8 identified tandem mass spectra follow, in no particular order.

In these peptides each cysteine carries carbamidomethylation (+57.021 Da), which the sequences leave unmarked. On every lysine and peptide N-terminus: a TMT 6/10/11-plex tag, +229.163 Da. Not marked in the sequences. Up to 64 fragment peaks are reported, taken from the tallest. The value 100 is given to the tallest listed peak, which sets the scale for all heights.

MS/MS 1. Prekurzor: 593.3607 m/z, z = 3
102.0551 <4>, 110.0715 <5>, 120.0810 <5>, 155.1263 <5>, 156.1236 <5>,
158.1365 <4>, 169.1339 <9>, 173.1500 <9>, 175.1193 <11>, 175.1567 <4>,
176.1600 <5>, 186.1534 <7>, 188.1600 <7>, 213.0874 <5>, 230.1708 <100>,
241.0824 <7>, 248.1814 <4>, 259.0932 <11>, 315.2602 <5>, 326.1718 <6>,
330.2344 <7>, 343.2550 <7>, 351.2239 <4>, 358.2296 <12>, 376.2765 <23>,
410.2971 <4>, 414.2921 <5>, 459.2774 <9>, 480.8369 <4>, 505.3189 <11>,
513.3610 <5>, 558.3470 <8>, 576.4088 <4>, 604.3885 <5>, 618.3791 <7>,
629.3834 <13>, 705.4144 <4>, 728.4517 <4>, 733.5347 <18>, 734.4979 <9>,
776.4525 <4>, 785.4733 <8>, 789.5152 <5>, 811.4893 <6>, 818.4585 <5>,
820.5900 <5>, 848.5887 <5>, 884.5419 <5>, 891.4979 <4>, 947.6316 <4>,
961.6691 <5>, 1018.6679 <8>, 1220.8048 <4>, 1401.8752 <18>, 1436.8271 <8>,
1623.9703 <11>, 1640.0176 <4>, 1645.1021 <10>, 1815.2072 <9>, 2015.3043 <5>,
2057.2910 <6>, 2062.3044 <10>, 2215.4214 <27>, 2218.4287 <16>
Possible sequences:
#1 LFGSAANVVSAKR | 0.85
Intensity explained: 25%
Source protein: E3 SUMO-protein ligase ZBED1 (ZBED1, O96006)
Position in protein: 621-633
Protein's organism: Homo sapiens
Neutral mass: 1777.060 Da
Identified fragments: 120.0810: imm F | 175.1193: y1 | 230.1708: cleaved tag | 315.2602: a1 | 343.2550: b1 | 705.4144: b5 | 776.4525: b6 | 789.5152: y5

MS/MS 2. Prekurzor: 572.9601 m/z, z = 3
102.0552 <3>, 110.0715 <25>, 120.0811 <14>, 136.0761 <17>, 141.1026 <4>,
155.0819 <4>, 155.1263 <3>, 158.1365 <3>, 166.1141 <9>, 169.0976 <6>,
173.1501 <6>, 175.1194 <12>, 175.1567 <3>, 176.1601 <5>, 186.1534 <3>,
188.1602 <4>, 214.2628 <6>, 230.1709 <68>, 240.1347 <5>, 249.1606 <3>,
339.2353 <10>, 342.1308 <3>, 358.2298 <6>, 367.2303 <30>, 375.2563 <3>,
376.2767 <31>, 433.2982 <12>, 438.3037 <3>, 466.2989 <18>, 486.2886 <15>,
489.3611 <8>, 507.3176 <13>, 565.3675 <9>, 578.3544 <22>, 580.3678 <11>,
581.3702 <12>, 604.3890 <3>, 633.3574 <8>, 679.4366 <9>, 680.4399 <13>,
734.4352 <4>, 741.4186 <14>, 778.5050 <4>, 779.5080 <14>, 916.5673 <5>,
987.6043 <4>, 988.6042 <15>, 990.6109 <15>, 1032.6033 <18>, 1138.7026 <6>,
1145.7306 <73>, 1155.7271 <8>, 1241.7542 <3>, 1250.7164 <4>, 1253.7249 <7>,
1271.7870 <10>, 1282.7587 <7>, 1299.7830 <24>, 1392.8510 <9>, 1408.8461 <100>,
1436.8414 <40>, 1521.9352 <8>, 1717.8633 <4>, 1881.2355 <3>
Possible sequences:
#1 QQFPYGASYDRR | 0.90
Intensity explained: 18%
Source protein: AT-rich interactive domain-containing protein 1B (ARID1B, Q8NFD5)
Position in protein: 1397-1408
Protein's organism: Homo sapiens
Neutral mass: 1715.858 Da
Identified fragments: 120.0811: imm F | 136.0761: imm Y | 166.1141: y2²⁺ | 175.1194: y1 | 230.1709: cleaved tag | 358.2298: b1 | 486.2886: b2 | 633.3574: b3

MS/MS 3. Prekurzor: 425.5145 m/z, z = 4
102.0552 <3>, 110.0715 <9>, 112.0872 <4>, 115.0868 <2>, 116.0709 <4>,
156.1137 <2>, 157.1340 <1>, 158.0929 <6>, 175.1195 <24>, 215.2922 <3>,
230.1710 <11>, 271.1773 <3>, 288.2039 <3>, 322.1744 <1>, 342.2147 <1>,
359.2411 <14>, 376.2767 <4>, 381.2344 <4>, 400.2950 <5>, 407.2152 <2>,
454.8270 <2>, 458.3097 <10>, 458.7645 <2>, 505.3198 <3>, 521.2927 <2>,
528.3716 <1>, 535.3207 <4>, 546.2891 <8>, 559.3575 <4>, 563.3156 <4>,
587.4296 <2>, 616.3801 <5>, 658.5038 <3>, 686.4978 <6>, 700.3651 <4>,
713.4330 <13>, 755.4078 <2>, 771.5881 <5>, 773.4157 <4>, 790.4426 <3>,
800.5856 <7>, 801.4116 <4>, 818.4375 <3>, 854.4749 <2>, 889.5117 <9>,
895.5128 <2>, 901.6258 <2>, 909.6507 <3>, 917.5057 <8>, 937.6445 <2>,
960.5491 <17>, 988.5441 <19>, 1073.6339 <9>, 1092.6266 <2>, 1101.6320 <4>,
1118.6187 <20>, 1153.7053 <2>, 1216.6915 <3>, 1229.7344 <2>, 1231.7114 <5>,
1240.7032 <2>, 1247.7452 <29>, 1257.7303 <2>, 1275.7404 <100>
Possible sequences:
#1 KVLHEEEK | 0.90
Intensity explained: 11%
Source protein: G protein pathway suppressor 2 (GPS2, Q13227)
Position in protein: 92-99
Protein's organism: Homo sapiens
Neutral mass: 1698.029 Da
Identified fragments: 102.0552: imm E | 110.0715: imm H | 230.1710: cleaved tag | 376.2767: y1 | 400.2950: b3²⁺ | 505.3198: y2 | 587.4296: b1 | 658.5038: a2 | 686.4978: b2 | 771.5881: a3

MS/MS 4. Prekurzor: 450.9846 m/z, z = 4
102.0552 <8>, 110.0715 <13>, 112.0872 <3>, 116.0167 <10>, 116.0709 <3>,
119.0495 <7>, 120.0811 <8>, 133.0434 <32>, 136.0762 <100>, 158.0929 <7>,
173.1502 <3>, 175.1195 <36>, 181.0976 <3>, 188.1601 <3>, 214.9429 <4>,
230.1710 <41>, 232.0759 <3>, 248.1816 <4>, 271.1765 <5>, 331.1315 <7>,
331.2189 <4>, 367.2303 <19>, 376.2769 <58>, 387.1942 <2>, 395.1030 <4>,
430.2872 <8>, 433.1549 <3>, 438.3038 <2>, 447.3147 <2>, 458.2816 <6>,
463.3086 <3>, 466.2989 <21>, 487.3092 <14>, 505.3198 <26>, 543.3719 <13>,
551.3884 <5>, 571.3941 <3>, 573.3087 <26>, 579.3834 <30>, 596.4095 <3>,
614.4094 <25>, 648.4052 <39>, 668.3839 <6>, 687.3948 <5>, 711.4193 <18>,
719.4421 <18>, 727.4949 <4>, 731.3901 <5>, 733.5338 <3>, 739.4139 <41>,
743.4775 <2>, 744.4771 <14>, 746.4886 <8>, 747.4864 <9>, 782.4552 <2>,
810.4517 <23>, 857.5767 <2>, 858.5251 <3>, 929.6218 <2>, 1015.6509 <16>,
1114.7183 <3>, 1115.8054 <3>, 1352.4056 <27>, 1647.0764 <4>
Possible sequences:
#1 HVLCAYCYEK | 0.99
Intensity explained: 56%
Source protein: Large ribosomal subunit protein bL32m (MRPL32, Q9BYC8)
Position in protein: 120-129
Protein's organism: Homo sapiens
Neutral mass: 1799.909 Da
Identified fragments: 102.0552: imm E | 110.0715: imm H | 133.0434: imm C(cam) | 136.0762: imm Y | 230.1710: cleaved tag | 232.0759: int. CA | 367.2303: b1 | 376.2769: y1 | 438.3038: a2 | 466.2989: b2 | 487.3092: y2-H2O | 505.3198: y2 | 551.3884: a3 | 579.3834: b3 | 668.3839: y3 | 711.4193: a4 | 739.4139: b4 | 782.4552: a5 | 810.4517: b5

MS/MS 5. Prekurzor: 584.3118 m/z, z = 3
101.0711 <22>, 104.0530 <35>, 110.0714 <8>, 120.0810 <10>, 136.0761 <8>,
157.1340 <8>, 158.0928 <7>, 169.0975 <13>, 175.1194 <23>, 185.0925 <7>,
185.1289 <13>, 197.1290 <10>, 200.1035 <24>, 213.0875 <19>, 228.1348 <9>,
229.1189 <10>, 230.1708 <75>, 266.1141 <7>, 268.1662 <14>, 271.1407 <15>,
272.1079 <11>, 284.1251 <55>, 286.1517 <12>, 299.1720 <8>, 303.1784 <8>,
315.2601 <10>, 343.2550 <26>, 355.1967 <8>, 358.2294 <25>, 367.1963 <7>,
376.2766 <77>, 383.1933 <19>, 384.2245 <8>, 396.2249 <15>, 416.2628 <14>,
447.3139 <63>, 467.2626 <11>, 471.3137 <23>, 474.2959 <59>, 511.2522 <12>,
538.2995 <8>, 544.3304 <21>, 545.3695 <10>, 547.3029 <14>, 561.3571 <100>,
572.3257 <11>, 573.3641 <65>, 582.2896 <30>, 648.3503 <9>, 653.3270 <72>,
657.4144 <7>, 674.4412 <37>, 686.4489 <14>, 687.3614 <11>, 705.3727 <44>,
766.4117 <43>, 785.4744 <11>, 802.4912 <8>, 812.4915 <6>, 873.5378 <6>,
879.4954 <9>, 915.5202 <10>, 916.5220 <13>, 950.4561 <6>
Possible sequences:
#1 IMVLDGGMGTMIQR | 0.99
Intensity explained: 35%
Source protein: Methionine synthase (MTR, Q99707)
Position in protein: 30-43
Protein's organism: Homo sapiens
Neutral mass: 1749.914 Da
Identified fragments: 101.0711: imm Q | 104.0530: imm M | 158.0928: y1-NH3 | 175.1194: y1 | 230.1708: cleaved tag | 286.1517: y2-NH3 | 303.1784: y2 | 315.2601: a1 | 343.2550: b1 | 416.2628: y3 | 474.2959: b2 | 545.3695: a3 | 547.3029: y4 | 573.3641: b3 | 648.3503: y5 | 686.4489: b4 | 687.3614: y6-H2O | 705.3727: y6 | 915.5202: b7 | 950.4561: y9

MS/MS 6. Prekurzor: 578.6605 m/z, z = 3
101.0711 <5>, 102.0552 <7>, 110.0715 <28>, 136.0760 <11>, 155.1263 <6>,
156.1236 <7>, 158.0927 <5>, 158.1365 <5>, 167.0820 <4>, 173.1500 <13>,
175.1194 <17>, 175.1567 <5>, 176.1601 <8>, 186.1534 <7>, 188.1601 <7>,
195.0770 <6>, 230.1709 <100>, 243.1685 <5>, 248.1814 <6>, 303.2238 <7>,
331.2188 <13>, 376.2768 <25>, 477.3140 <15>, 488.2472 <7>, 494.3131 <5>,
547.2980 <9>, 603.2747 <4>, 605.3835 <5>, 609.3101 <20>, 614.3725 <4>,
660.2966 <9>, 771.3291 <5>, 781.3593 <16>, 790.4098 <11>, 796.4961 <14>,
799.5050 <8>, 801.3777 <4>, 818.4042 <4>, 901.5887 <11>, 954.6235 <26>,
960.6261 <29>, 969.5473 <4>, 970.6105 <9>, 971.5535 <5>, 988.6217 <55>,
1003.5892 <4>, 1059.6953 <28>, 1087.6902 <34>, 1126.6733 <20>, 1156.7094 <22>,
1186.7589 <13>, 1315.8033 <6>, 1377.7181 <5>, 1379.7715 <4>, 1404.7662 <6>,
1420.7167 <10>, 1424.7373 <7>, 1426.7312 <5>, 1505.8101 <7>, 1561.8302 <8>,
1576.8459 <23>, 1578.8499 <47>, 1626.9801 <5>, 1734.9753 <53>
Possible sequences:
#1 TYDGDGYKK | 0.90
Intensity explained: 24%
Source protein: Diphosphoinositol polyphosphate phosphohydrolase 1 (NUDT3, O95989)
Position in protein: 11-19
Protein's organism: Homo sapiens
Neutral mass: 1732.960 Da
Identified fragments: 136.0760: imm Y | 230.1709: cleaved tag | 303.2238: a1 | 331.2188: b1 | 376.2768: y1 | 477.3140: y4²⁺ | 609.3101: b3 | 781.3593: b5

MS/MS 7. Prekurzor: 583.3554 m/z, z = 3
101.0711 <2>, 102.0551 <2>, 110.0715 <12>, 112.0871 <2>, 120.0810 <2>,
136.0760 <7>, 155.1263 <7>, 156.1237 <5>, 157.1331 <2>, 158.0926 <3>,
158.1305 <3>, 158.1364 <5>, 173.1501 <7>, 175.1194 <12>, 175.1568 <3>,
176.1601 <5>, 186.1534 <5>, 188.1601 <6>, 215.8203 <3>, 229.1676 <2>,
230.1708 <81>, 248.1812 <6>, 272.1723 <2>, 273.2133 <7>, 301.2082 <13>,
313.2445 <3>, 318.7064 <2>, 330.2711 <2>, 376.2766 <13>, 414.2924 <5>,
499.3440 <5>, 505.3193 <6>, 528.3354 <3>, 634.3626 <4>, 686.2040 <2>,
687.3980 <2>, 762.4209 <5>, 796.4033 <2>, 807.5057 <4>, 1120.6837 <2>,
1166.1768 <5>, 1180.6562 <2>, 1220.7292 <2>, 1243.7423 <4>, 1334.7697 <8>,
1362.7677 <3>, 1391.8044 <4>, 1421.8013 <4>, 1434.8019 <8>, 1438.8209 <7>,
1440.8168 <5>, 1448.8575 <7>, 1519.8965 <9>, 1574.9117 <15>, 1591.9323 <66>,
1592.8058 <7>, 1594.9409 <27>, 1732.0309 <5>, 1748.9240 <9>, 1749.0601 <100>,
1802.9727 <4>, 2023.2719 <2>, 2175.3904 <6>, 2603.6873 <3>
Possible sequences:
#1 AINTKQEEK | 0.90
Intensity explained: 27%
Source protein: Liprin-beta-2 (PPFIBP2, Q8ND30)
Position in protein: 618-626
Protein's organism: Homo sapiens
Neutral mass: 1747.044 Da
Identified fragments: 101.0711: imm Q | 102.0551: imm E | 230.1708: cleaved tag | 273.2133: a1 | 301.2082: b1 | 376.2766: y1 | 414.2924: b2 | 505.3193: y2 | 528.3354: b3 | 634.3626: y3 | 762.4209: y4 | 1220.7292: y6 | 1243.7423: b7 | 1334.7697: y7

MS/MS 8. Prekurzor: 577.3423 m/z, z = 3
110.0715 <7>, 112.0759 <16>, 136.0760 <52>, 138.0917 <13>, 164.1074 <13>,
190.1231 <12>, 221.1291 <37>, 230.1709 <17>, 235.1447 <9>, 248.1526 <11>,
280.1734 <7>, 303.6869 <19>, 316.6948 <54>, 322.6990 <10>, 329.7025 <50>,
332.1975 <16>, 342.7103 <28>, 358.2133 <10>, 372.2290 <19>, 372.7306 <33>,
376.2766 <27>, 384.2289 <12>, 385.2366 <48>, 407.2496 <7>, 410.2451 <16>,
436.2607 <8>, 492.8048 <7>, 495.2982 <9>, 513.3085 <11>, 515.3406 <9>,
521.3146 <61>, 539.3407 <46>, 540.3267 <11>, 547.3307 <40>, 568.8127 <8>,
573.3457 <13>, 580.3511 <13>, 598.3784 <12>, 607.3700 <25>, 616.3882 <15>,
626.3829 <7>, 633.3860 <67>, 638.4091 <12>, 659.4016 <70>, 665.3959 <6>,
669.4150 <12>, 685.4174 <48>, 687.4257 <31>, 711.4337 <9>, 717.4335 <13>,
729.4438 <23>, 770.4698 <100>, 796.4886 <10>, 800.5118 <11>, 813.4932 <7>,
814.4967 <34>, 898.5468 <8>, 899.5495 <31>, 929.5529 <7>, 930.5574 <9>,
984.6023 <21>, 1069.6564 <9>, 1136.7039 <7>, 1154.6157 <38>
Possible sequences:
#1 TIATALEYVYK | 0.99
Intensity explained: 18%
Source protein: Biogenesis of lysosome-related organelles complex 1 subunit 1 (BLOC1S1, P78537)
Position in protein: 135-145
Protein's organism: Homo sapiens
Neutral mass: 1729.005 Da
Identified fragments: 136.0760: imm Y | 230.1709: cleaved tag | 376.2766: y1 | 515.3406: b3 | 539.3407: y2 | 598.3784: b4-H2O | 616.3882: b4 | 638.4091: y3 | 669.4150: b5-H2O | 687.4257: b5 | 800.5118: b6 | 929.5529: b7

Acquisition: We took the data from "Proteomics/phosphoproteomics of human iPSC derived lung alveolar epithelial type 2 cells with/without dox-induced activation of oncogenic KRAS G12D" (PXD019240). The material is from Homo sapiens. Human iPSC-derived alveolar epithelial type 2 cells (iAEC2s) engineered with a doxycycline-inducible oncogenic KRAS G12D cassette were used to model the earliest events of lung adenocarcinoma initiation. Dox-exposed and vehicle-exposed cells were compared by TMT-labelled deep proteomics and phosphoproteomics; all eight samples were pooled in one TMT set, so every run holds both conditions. The sample was digested using trypsin. For these measurements the instrument was Q Exactive HF-X. These are deconvoluted peaks, so an ion of higher charge, the precursor included, can appear at its 1+ m/z.